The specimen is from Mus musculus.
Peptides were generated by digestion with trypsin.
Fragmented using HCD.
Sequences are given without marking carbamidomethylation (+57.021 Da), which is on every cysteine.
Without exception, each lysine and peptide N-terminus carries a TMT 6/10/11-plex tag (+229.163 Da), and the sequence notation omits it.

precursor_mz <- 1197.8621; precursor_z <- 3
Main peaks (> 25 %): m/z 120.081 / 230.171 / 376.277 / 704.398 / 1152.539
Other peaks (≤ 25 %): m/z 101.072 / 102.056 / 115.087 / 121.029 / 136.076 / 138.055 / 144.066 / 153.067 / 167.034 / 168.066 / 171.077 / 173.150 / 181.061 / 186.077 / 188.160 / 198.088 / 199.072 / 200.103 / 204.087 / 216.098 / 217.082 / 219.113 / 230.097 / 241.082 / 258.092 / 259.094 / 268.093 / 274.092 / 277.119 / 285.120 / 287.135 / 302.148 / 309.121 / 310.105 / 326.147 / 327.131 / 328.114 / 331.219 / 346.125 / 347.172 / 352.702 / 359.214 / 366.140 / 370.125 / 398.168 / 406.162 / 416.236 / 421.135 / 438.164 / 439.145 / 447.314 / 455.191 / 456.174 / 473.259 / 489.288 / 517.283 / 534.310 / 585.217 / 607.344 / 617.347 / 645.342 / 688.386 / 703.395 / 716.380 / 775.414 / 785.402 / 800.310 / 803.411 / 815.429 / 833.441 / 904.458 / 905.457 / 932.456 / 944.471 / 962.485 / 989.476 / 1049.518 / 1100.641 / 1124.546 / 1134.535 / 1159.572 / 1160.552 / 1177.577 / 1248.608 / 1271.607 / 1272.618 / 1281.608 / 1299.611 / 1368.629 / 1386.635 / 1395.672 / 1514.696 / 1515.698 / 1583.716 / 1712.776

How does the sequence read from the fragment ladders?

The precursor at m/z 1197.8621, charge 3+, has a neutral mass of 3590.564 Da.

Start at 19.018 (water plus a proton) and follow the y series from the C-terminus:
y1 376.277: +357.259 = K(+229.16)
y2 447.314: +71.037 = A
y3 607.344: +160.030 = C(+57.02)
y4 704.398: +97.054 = P
y5 833.441: +129.043 = E
y6 962.485: +129.044 = E
y7 1049.518: +87.033 = S
y8 1177.577: +128.059 = Q
y9 1248.608: +71.031 = A
y10 1395.672: +147.064 = F
From the last y ion to the whole peptide (MH+): 2195.90 = residues left unassigned

Series: b; read from: N-terminus; start: a proton (1.007):
b1 359.214: +358.207 = E with the terminal +229.16
b2 416.236: +57.022 = G
b3 517.283: +101.047 = T
b4 645.342: +128.059 = Q
b5 716.380: +71.038 = A
b6 803.411: +87.031 = S
b7 932.456: +129.045 = E
b8 989.476: +57.020 = G
b9 1152.539: +163.063 = Y
b10 1299.611: +147.072 = F
b11 1386.635: +87.024 = S
b12 1514.696: +128.061 = Q

Given the precursor mass, the b ion at 1514.696 and the y ion at 1395.672 break bonds that are 682.21 apart: residues left unassigned

These steps get as far as EGTQASEGYFSQ<gap 682.21>FAQSEEPCAK, leaving the gaps open.

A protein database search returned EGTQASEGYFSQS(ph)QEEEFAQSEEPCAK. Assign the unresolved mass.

Gap 682.21 -> S(ph)QEEE (682.185)
The peptide's calculated mass is 3590.544 Da.

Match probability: 98%
Ions assigned: y1 = 376.277, y2 = 447.314, y3 = 607.344, y4 = 704.398, y4++ = 352.702, y5 = 833.441, y6 = 962.485, y7 = 1049.518, y8 = 1177.577, y9 = 1248.608, y10 = 1395.672, b1 = 359.214, b2 = 416.236, b3 = 517.283, b4 = 645.342, b5 = 716.380, b6 = 803.411, b7 = 932.456, b8 = 989.476, b9 = 1152.539, b10 = 1299.611, b11 = 1386.635, b12 = 1514.696, y5-H2O = 815.429, y6-H2O = 944.471, y8-H2O = 1159.572, y8-NH3 = 1160.552, b6-H2O = 785.402, b9-H2O = 1134.535, b10-H2O = 1281.608, b11-H2O = 1368.629, b13-H3PO4 = 1583.716, a1 = 331.219, a3 = 489.288, a4 = 617.347, a5 = 688.386, a6 = 775.414, a7 = 904.458, a9 = 1124.546, a10 = 1271.607, internal SQ-H2O = 198.088, internal SE-H2O = 199.072, internal QA = 200.103, internal SQ = 216.098, internal SE = 217.082, internal FA = 219.113, internal PC-CO = 230.097, internal EE-H2O = 241.082, internal PC = 258.092, internal EE = 259.094, internal EF = 277.119, internal GTQ = 287.135, internal SEE-H2O = 328.114, internal SEE = 346.125, internal FAQ = 347.172, internal EEF = 406.162, internal GYFS = 455.191, immonium Q = 101.072, immonium E = 102.056, immonium F = 120.081, immonium Y = 136.076, whole tag = 230.171, a7 13C = 905.457, a10 13C = 1272.618